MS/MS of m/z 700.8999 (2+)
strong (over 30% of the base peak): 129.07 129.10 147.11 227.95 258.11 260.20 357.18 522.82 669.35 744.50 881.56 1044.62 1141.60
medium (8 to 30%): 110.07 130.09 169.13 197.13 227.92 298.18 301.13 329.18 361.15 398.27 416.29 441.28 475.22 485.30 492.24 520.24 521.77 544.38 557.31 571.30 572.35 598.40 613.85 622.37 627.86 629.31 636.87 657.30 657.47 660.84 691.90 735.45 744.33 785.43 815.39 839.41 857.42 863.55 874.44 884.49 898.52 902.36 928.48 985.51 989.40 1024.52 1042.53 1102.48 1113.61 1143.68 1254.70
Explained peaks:
110.07	H immonium
129.07	b2
129.10	y1-H2O
130.09	y1-NH3
147.11	y1
258.11	b3
260.20	y2
301.13	internal YH
329.18	a4
357.18	b4
398.27	y4-H2O
416.29	y4
441.28	y8^2+
492.24	a5
520.24	b5
521.77	b10^2+
522.82	y9^2+
544.38	y5
571.30	b11^2+
572.35	y10^2+
629.31	a6
636.87	y11^2+
657.30	b6
657.47	y6
691.90	precursor-H2O^2+
744.33	b7
744.50	y7
839.41	b8-H2O
857.42	b8
863.55	y8-H2O
881.56	y8
985.51	b9
1024.52	b10-H2O
1042.53	b10
1044.62	y9
1113.61	a11
1141.60	b11
1143.68	y10
1254.70	b12
Putative IDs: {"GAEVYHSLKGVIK": 0.99}
Molecular formula: C64H105N17O18; Explained intensity: 71%; Organism: Heterocephalus glaber; Neutral mass: 1399.785 Da; Peptide ends: one end was not made by the enzyme; Order not shown by the fragments: G1-A2

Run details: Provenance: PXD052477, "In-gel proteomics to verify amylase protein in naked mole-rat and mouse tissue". Species in the dataset: Mus musculus and Heterocephalus glaber. Conditions of this sample: extract: in-gel tryptic digest. Peptides were generated by digestion with trypsin. Fragmentation was carried out by HCD, with Orbitrap Exploris 480 as the instrument.